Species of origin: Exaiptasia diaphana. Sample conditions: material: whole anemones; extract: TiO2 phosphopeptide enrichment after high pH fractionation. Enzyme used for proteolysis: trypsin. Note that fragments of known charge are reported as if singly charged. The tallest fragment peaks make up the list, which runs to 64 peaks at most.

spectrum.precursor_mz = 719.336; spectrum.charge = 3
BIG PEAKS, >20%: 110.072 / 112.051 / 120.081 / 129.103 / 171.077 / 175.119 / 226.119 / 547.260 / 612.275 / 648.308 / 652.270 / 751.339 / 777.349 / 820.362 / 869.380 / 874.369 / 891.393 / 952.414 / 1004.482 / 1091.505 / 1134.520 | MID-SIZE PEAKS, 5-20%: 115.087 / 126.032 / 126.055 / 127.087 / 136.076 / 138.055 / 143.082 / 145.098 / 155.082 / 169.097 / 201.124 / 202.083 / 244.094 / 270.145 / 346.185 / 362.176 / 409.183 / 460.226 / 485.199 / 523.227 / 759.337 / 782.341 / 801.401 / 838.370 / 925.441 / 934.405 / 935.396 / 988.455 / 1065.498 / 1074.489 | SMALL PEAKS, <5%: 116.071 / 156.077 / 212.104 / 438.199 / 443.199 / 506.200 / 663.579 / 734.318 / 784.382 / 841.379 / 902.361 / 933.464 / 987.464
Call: N[+0.9840]GVHNEVSNLSLNETSNGNR
Est. probability: 0.95
Mods: deamidation on N1
Bonds covered: 15 of 19
Taxon: Exaiptasia diaphana
Observed mass: 2154.986 Da
Annotation: {"imm H": 110.072, "y(1)": 175.119, "LS internal": 201.124, "SN internal": 202.083, "NE internal": 244.094, "y(3)": 346.185, "b(4)": 409.183, "y(4)-NH3": 443.199, "y(4)": 460.226, "b(5)-NH3": 506.200, "b(5)": 523.227, "y(5)": 547.260, "y(6)": 648.308, "b(6)": 652.270, "b(7)-NH3": 734.318, "b(7)": 751.339, "y(7)-H2O": 759.337, "y(7)": 777.349, "b(8)-H2O": 820.362, "b(8)": 838.370, "y(8)-NH3": 874.369, "y(8)": 891.393, "b(9)-H2O": 934.405, "b(9)-NH3": 935.396, "b(9)": 952.414, "y(9)": 1004.482, "b(10)": 1065.498, "y(10)-NH3": 1074.489, "y(10)": 1091.505, "b(11)-H2O": 1134.520}